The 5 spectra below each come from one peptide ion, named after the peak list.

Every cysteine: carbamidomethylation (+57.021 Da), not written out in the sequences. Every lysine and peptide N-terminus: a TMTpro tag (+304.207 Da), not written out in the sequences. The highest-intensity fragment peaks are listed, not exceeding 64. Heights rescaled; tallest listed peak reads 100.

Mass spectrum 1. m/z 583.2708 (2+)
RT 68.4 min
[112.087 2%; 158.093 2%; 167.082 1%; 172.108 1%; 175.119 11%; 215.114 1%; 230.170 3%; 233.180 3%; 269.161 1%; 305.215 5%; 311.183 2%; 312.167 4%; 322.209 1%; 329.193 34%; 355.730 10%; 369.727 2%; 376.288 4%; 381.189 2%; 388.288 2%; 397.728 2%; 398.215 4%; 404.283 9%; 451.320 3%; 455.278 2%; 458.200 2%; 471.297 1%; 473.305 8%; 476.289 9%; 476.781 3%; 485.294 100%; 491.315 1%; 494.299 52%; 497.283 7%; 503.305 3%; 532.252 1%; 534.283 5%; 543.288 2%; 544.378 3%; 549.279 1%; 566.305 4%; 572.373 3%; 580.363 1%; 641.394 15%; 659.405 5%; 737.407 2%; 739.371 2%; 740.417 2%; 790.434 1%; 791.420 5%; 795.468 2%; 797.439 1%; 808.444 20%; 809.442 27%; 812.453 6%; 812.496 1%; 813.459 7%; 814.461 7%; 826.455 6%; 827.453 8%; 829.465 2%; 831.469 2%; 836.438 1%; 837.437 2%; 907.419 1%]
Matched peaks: imm(R-NH3) at 112.087, y1-NH3 at 158.093, y1 at 175.119, y2-NH3 at 215.114, tag ion at 305.215, y3-H2O at 311.183, y3-NH3 at 312.167, y3 at 329.193, a1 at 376.288, y4-H3PO4 at 398.215, b1 at 404.283, b2-H3PO4 at 473.305, y5-H3PO4 at 497.283, precursor-H3PO4++ at 534.283, a2 at 543.288, b3-H3PO4 at 572.373, b4-H3PO4 at 739.371, b5-H3PO4 at 836.438
First choice: VS[+79.9663]VS[+79.9663]PGR (firm)
PTMs: phosphorylation on S2 and phosphorylation on S4 | Precursor error: +0.4 ppm | Backbone bonds with an ion: 3 of 6

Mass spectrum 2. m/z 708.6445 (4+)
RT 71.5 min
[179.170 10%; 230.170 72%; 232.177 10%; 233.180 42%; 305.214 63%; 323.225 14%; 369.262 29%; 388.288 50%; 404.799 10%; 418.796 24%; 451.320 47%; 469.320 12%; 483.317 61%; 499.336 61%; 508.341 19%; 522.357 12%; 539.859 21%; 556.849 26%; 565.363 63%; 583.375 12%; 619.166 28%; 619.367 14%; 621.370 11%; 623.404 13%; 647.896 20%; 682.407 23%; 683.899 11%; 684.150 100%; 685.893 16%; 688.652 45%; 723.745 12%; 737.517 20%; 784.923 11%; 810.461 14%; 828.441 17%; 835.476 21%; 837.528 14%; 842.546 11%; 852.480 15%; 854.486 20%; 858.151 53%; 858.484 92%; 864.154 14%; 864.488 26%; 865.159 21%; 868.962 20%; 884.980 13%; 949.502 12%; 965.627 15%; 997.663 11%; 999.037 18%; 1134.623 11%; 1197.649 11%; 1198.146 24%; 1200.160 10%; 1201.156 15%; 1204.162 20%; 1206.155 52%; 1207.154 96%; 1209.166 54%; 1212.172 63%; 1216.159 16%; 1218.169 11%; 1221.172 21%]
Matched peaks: tag ion at 305.214, b1++ at 369.262, b2++ at 418.796, y1 at 451.320, b3++ at 483.317, y4++ at 499.336, y2 at 508.341, b4++ at 539.859, y5++ at 556.849, y3 at 565.363, b5++ at 583.375, y6++ at 621.370, b6++ at 647.896, b7-H3PO4++ at 682.407, precursor-H3PO4++++ at 684.150, y7++ at 685.893, b1 at 737.517, y9-H3PO4++ at 784.923, y10-H3PO4++ at 828.441, b10-H3PO4++ at 868.962, y11-H3PO4++ at 884.980, y12-H3PO4++ at 949.502, b3 at 965.627, y4 at 997.663, y13-H3PO4++ at 999.037
First choice: KVELSES[+79.9663]EEDKGGK (firm)
PTMs: phosphorylation on S7 | Precursor error: +0.6 ppm | Backbone bonds with an ion: 13 of 13

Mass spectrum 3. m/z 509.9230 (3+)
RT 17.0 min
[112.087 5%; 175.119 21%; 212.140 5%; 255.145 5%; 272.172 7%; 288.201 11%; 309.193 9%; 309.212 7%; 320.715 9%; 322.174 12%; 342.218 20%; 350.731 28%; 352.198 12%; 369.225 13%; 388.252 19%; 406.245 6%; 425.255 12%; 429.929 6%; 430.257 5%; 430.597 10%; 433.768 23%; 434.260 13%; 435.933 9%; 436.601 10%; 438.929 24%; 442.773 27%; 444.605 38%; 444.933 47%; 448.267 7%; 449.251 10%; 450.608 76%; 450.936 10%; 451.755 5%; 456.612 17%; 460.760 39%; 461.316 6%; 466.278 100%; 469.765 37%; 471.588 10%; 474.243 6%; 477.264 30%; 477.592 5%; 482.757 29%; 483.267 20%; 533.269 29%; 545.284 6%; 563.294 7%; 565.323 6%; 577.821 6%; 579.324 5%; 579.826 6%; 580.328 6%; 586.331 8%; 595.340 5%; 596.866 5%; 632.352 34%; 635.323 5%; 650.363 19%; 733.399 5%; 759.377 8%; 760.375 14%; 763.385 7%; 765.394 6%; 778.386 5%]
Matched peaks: imm(R-NH3) at 112.087, y1 at 175.119, y2-NH3 at 255.145, y2 at 272.172, b2++ at 309.212, b3-H3PO4++ at 350.731, y3-NH3 at 352.198, y3 at 369.225, y4-H2O at 448.267, y4-NH3 at 449.251, b1 at 461.316, y4 at 466.278, precursor-H3PO4+++ at 477.264, b5-H3PO4++ at 482.757, y6-H3PO4 at 632.352
First choice: RRT[+79.9663]PS[+79.9663]PPPR (firm)
PTMs: phosphorylation on T3 and phosphorylation on S5 | Precursor error: +1.8 ppm | Backbone bonds with an ion: 6 of 8

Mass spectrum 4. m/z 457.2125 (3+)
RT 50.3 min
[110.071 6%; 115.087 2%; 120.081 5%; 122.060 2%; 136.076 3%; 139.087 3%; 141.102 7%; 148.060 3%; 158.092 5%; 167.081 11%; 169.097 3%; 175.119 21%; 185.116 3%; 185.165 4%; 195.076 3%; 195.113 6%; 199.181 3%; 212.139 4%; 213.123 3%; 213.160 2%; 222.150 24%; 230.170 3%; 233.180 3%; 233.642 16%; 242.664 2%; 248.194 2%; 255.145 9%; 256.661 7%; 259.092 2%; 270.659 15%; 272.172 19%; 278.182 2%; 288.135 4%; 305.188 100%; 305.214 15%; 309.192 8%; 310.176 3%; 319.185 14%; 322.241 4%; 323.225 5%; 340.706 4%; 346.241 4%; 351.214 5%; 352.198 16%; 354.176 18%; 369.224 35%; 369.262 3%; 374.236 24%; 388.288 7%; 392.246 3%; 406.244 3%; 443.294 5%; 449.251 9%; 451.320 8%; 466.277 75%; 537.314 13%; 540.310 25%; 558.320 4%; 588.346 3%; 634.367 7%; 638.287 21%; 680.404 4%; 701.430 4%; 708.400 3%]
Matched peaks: y1-NH3 at 158.092, y1 at 175.119, y3++ at 185.116, y4++ at 233.642, y2-NH3 at 255.145, y2 at 272.172, tag ion at 305.214, y3-H2O at 351.214, y3-NH3 at 352.198, y3 at 369.224, y4-NH3 at 449.251, y4 at 466.277, y5 at 537.314, y6 at 634.367, b3-H3PO4 at 638.287
First choice: S[+79.9663]PS[+79.9663]PAPPPR (firm)
PTMs: phosphorylation on S1 and phosphorylation on S3 | Precursor error: -0.6 ppm | Backbone bonds with an ion: 6 of 8

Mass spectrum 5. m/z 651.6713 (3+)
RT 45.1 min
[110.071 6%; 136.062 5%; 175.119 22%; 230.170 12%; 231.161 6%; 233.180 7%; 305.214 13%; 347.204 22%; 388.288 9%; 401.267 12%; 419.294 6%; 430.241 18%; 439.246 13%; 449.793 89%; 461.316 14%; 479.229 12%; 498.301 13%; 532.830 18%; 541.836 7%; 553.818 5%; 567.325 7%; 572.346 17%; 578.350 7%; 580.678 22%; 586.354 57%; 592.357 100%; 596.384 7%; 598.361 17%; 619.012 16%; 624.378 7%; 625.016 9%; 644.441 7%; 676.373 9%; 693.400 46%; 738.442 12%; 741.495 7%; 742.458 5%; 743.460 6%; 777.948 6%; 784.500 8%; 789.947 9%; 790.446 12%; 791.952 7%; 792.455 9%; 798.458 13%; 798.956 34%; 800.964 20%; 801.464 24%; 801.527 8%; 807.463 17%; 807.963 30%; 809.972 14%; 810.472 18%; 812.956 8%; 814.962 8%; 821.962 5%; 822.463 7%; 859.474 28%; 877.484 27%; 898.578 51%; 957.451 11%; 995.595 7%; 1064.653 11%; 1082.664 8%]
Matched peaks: y1 at 175.119, b1++ at 231.161, tag ion at 305.214, b3-H3PO4++ at 347.204, y4++ at 401.267, y5++ at 449.793, b1 at 461.316, b5-H3PO4++ at 479.229, y7-H3PO4++ at 532.830, a2 at 596.384, precursor-H3PO4+++ at 619.012, b2 at 624.378, b3-H3PO4 at 693.400, y4-NH3 at 784.500, b4-H3PO4 at 790.446, y4 at 801.527, y5 at 898.578, b5-H3PO4 at 957.451, y7-H3PO4 at 1064.653
First choice: RYS[+79.9663]PS[+79.9663]PPPKR (firm)
PTMs: phosphorylation on S3 and phosphorylation on S5 | Precursor error: -0.5 ppm | Backbone bonds with an ion: 5 of 9

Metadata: Organism of origin: Homo sapiens. The sample: material: cortical organoids. The protease here was trypsin. Instrument: Orbitrap Fusion Lumos (fragmentation by HCD).